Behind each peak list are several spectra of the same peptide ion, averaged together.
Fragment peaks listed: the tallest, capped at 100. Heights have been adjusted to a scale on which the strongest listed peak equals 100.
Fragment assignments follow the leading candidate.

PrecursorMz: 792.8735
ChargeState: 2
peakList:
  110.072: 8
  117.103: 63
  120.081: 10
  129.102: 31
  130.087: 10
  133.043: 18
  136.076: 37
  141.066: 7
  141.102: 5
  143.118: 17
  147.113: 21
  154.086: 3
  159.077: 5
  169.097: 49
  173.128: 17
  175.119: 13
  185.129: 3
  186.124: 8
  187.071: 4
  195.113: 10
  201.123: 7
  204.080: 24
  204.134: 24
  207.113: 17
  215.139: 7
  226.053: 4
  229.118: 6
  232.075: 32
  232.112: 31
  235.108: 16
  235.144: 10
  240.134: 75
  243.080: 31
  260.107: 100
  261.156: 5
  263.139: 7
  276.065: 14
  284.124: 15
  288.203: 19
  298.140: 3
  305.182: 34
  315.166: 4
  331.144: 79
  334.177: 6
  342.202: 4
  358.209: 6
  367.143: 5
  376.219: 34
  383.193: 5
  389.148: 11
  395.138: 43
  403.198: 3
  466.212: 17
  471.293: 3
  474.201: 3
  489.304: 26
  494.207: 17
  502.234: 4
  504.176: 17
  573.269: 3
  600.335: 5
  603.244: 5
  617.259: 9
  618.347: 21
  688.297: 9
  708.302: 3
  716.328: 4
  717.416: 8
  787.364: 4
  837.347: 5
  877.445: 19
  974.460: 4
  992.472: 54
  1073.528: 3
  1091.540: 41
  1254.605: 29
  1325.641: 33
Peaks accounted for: 147.11 = y1 +K, 204.13 = y2 +G, 305.18 = y3 +T, 376.22 = y4 +A, 489.30 = y5 +L, 618.35 = y6 +E, 717.42 = y7 +V, 877.45 = y8 +C(cam), 992.47 = y9 +D, 1091.54 = y10 +V, 1254.61 = y11 +Y, 1325.64 = y12 +A, 260.11 = b2 +VC(cam), 331.14 = b3 +A, 494.21 = b4 +Y, 708.30 = b6 +VD, 129.10 = y1-H2O, 130.09 = y1-NH3, 186.12 = y2-H2O, 358.21 = y4-H2O, 471.29 = y5-H2O, 600.34 = y6-H2O, 974.46 = y9-H2O, 1073.53 = y10-H2O, 232.11 = a2, 466.21 = a4, 141.07 = TG-H2O internal, 159.08 = TG internal, 185.13 = LA internal, 201.12 = VE-CO internal, 204.08 = C(cam)A-CO internal, 207.11 = AY-CO internal, 229.12 = VE internal, 232.08 = C(cam)A internal, 235.11 = AY internal, 235.14 = YV-CO internal, 263.14 = YV internal, 276.07 = DC(cam) internal, 334.18 = AYV internal, 342.20 = VEL internal, 389.15 = C(cam)VE internal, 395.14 = C(cam)AY internal, 474.20 = VDC(cam)V internal, 502.23 = C(cam)VEL internal, 504.18 = DC(cam)VE internal, 133.04 = immonium C(cam), 136.08 = immonium Y
First choice: VC(cam)AYVDC(cam)VELATGK (99%)
Explained intensity: 70%; Order taken from the database: V1-C2

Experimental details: organism=Escherichia coli. Ion dissociation was performed by HCD.